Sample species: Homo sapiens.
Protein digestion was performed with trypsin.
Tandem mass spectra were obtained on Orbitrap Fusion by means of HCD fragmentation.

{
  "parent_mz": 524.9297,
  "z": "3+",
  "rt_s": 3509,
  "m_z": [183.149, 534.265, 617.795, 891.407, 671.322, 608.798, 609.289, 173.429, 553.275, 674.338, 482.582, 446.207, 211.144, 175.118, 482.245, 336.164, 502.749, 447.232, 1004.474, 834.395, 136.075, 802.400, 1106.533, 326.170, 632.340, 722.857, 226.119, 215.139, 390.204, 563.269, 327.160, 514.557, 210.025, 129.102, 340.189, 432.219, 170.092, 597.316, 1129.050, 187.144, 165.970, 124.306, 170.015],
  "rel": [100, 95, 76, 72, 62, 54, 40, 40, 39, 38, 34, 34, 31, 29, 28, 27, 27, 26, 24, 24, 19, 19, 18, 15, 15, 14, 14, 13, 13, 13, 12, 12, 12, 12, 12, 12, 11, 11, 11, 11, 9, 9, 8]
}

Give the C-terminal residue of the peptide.
Arginine (R)

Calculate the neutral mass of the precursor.
With 1.00728 as the proton mass, (m/z − 1.00728) × 3 = 1571.767 Da.

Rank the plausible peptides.
GAPIETLGYHSASNR
Confidence: 99%
Not ruled out: none close

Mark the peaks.
| m/z | ion |
|---|---|
| 136.075 | immonium Y |
| 175.118 | y1 |
| 183.149 | PI-CO internal |
| 187.144 | TL-CO internal |
| 211.144 | PI internal |
| 215.139 | TL internal |
| 226.119 | b3 |
| 327.160 | y6-H2O++ |
| 336.164 | y6++ |
| 340.189 | PIE internal |
| 446.207 | y8++ |
| 447.232 | y4 |
| 482.245 | y13+++ |
| 482.582 | y13+++ isotope |
| 502.749 | y9++ |
| 534.265 | y5 |
| 553.275 | y10++ |
| 608.798 | y11-H2O++ |
| 609.289 | y11-NH3++ |
| 617.795 | y11++ |
| 671.322 | y6 |
| 674.338 | y12++ |
| 722.857 | y13++ |
| 834.395 | y7 |
| 891.407 | y8 |